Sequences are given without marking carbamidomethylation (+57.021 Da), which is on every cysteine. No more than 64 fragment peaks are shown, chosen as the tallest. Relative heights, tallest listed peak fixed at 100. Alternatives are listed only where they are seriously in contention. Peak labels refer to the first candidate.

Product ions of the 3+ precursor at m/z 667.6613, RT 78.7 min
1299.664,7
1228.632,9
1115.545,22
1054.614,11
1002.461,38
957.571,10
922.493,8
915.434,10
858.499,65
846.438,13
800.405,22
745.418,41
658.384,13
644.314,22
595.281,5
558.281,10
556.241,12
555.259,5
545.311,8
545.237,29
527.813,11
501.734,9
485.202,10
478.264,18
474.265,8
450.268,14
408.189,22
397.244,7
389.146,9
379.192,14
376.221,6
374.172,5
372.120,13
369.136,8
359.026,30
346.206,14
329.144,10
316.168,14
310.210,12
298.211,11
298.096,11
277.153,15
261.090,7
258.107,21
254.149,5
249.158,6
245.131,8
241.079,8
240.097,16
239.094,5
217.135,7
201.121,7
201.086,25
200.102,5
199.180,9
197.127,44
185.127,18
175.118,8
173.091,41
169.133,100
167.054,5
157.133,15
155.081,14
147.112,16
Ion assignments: 147.112 is y(1), 408.189 is y(3), 644.314 is y(5), 800.405 is y(7), 915.434 is y(8), 1002.461 is y(9), 501.734 is y(9)^2, 1115.545 is y(10), 558.281 is y(10)^2, 1228.632 is y(11), 1299.664 is y(12), 201.086 is b(2), 329.144 is b(3), 173.091 is a(2), 298.211 is LAL internal, 316.168 is MLA internal, 374.172 is EML internal, 389.146 is QEM internal
Peptide: AEQEMLALLSDGVVHCTK
How sure: secure
Theoretical neutral mass: 1999.9707 Da | Precursor mass error: -4.3 ppm | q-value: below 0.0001 | Protein match: Bacterioferritin (bfrB, A0A0K2G8K8) | Taxon: Nitrospira moscoviensis | Order not shown by the fragments: A1-E2, E4-L6, G12-V13, V14-H15, C16-T17

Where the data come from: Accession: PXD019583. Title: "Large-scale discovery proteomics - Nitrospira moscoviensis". Origin (species): Nitrospira moscoviensis. The sample: run type: fraction series; strain: M-1; genome: NZ_CP011801.1; material: cells; medium: NOB mineral salts medium with nitrite; setting: membrane bioreactor, steady state; extract: soluble protein fraction, high pH reversed-phase fractionated; fraction: high pH fraction 6. Protease for the digest: trypsin. MS/MS acquired on Q Exactive.